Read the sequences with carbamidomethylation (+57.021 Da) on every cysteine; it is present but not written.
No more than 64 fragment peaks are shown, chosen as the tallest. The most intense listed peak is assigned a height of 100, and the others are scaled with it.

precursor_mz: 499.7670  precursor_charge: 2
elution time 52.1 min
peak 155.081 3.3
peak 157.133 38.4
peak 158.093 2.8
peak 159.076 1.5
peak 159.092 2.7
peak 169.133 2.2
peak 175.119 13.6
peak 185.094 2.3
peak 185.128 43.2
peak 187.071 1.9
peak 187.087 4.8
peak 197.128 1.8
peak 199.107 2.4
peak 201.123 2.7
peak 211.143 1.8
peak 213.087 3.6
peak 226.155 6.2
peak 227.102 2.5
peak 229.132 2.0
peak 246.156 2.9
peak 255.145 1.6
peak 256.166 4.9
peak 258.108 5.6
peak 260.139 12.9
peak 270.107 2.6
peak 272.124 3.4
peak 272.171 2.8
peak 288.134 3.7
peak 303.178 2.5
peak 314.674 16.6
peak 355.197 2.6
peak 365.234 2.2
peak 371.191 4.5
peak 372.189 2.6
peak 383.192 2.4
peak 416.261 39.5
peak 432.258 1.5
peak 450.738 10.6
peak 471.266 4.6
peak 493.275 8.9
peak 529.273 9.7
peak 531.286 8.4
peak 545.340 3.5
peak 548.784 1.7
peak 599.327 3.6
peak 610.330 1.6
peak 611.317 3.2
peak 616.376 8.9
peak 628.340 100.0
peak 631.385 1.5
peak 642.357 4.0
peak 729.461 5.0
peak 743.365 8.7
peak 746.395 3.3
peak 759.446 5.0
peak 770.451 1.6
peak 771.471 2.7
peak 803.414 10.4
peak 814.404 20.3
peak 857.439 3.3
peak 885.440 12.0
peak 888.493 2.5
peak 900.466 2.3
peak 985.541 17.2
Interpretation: LAADPDGIAR (0.99)
Molecular formula: C42H71N13O15
Calculated mass: 997.5193 Da
Precursor error: +0.2 ppm
Matched intensity: 66%
Backbone bonds with an ion: 8 of 9
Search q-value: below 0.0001
Precursor neutral mass: 997.519 Da
Stretches of unproven order: G7-I8
Marked peaks:
peak 155.081 3.3 n/a
peak 157.133 38.4 a2
peak 158.093 2.8 y1-17
peak 159.076 1.5 internal-AD-28
peak 159.092 2.7 n/a
peak 169.133 2.2 n/a
peak 175.119 13.6 y1
peak 185.094 2.3 n/a
peak 185.128 43.2 b2
peak 187.071 1.9 internal-AD
peak 187.087 4.8 n/a
peak 197.128 1.8 n/a
peak 199.107 2.4 n/a
peak 201.123 2.7 n/a
peak 211.143 1.8 n/a
peak 213.087 3.6 internal-DP
peak 226.155 6.2 n/a
peak 227.102 2.5 n/a
peak 229.132 2.0 y2-17
peak 246.156 2.9 y2
peak 255.145 1.6 n/a
peak 256.166 4.9 b3
peak 258.108 5.6 internal-AAD
peak 260.139 12.9 n/a
peak 270.107 2.6 internal-PDG
peak 272.124 3.4 n/a
peak 272.171 2.8 n/a
peak 288.134 3.7 n/a
peak 303.178 2.5 n/a
peak 314.674 16.6 y6(2+)
peak 355.197 2.6 n/a
peak 365.234 2.2 n/a
peak 371.191 4.5 b4
peak 372.189 2.6 y7(2+)
peak 383.192 2.4 internal-PDGI
peak 416.261 39.5 y4
peak 432.258 1.5 n/a
peak 450.738 10.6 n/a
peak 471.266 4.6 n/a
peak 493.275 8.9 n/a
peak 529.273 9.7 n/a
peak 531.286 8.4 y5
peak 545.340 3.5 n/a
peak 548.784 1.7 n/a
peak 599.327 3.6 n/a
peak 610.330 1.6 y6-18
peak 611.317 3.2 y6-17
peak 616.376 8.9 n/a
peak 628.340 100.0 y6
peak 631.385 1.5 n/a
peak 642.357 4.0 n/a
peak 729.461 5.0 n/a
peak 743.365 8.7 y7
peak 746.395 3.3 n/a
peak 759.446 5.0 n/a
peak 770.451 1.6 n/a
peak 771.471 2.7 n/a
peak 803.414 10.4 n/a
peak 814.404 20.3 y8
peak 857.439 3.3 n/a
peak 885.440 12.0 y9
peak 888.493 2.5 n/a
peak 900.466 2.3 n/a
peak 985.541 17.2 n/a
Probably mixed in: TWPKPEGATNLRK, charge 3, m/z 499.94; its peaks: 288.13 is b2, 631.39 is y5, 759.45 is y7, 888.49 is y8, 985.54 is y9

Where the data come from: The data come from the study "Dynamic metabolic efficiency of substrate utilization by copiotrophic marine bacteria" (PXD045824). Species listed for the study: Alteromonas macleodii and Ruegeria pomeroyi DSS-3. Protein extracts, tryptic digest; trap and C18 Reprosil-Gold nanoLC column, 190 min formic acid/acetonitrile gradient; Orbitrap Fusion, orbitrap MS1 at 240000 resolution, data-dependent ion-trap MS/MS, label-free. Sample details: strain: DSS-3; material: cells; medium: acetate. The enzyme used for digestion was trypsin. Measurements were performed with Orbitrap Fusion as the instrument.